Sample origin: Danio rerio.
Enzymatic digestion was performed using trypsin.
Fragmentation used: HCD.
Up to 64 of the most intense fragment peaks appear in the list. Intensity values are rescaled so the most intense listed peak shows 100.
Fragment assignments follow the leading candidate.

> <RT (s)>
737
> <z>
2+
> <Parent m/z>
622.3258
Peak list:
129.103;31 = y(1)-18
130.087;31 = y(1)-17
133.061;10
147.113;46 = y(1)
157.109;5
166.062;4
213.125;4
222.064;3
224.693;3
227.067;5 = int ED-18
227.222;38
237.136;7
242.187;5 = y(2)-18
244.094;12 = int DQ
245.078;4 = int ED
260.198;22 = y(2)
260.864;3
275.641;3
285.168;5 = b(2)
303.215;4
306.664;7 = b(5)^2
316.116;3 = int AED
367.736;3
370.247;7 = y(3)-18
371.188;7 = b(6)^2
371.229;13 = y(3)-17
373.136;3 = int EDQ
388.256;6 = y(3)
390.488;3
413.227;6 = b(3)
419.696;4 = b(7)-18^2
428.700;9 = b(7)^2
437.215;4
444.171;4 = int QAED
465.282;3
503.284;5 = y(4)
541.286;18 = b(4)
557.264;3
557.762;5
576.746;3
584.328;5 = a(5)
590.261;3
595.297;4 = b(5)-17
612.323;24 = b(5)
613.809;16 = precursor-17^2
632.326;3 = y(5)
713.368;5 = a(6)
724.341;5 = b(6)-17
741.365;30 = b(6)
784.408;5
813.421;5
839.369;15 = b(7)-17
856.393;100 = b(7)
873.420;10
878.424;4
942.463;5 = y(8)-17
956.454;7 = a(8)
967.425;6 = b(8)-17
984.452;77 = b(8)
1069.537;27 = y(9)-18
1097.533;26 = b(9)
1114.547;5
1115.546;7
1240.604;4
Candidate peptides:
- RQQQAEDQLK - 99%
Modifications: none
Elemental formula: C50H86N18O19
Error: +4.3 ppm
Intensity explained: 80%
Specificity: one end was not made by the enzyme
Stretches of unproven order: R1-Q2